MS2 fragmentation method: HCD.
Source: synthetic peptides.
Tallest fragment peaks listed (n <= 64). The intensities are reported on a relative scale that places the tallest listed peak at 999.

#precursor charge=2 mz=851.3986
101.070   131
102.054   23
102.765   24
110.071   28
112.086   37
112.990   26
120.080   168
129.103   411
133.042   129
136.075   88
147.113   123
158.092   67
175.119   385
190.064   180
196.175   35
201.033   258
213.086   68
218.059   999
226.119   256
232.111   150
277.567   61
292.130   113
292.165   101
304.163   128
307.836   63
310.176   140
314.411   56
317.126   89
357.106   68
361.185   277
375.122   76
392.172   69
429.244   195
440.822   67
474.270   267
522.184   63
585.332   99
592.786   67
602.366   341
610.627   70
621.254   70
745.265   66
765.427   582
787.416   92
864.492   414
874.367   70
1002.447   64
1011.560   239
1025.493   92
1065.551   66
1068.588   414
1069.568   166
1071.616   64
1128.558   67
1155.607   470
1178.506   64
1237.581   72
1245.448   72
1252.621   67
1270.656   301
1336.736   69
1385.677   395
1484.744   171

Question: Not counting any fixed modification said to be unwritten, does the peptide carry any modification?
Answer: Yes. The peptide carries the following: carbamidomethylation on C2.

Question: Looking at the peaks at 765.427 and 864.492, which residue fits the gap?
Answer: The separation is 99.065, consistent with valine (V) at residue mass 99.068.

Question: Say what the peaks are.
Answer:
175.12 y1
304.16 y2
361.19 y3
474.27 y4
602.37 y5
765.43 y6
864.49 y7
1011.56 y8
1068.59 y9
1155.61 y10
1270.66 y11
1385.68 y12
1484.74 y13
218.06 b2
317.13 b3
158.09 y1-NH3
585.33 y5-NH3
1252.62 y11-H2O
190.06 a2
292.13 int SGF
292.17 int YK
102.05 immonium E
112.09 immonium R-NH3
120.08 immonium F
133.04 immonium C(cam)
136.08 immonium Y

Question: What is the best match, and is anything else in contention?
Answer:
1. GC[Carbamidomethyl]VDDSGFVYKLGER (0.99)

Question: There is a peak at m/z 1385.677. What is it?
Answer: It is y12 at m/z 1385.677: the last 12 residues (DDSGFVYKLGER), charge 1+.

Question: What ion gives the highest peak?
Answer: m/z 218.059 is identified as b2, representing the first 2 residues (GC), charge 1+.

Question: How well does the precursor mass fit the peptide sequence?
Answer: The expected m/z is 851.3987, making the error -0.1 ppm.